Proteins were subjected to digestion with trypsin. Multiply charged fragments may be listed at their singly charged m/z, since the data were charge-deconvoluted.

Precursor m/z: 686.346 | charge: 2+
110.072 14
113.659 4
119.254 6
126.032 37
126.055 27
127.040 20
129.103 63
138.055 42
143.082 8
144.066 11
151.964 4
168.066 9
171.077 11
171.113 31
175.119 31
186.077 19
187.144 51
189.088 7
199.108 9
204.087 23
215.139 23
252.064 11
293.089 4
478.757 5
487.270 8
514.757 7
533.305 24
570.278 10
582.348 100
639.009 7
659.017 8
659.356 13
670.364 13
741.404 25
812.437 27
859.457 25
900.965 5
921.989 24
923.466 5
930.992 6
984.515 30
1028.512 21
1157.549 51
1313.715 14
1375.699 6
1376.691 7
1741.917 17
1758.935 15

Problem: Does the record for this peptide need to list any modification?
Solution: No modifications to list.

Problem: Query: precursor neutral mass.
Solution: It is 1370.677 Da, since (m/z − 1.00728) × 2 gives that value.

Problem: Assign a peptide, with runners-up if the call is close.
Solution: TIESEAAHGTVTR
Confidence: 99%

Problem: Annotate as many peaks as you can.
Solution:
- H immonium, 110.072
- y1, 175.119
- a2, 187.144
- b2, 215.139
- y10++, 514.757
- y5, 533.305
- y11-H2O++, 570.278
- y6, 670.364
- y7, 741.404
- y8, 812.437
- y9-H2O, 923.466
- y10, 1028.512
- y11, 1157.549

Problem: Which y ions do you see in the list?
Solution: y1, y5, y6, y7, y8, y10 and y11.

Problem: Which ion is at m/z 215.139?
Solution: At m/z 215.139 the ion is b2, which denotes the first 2 residues (TI), charge 1+.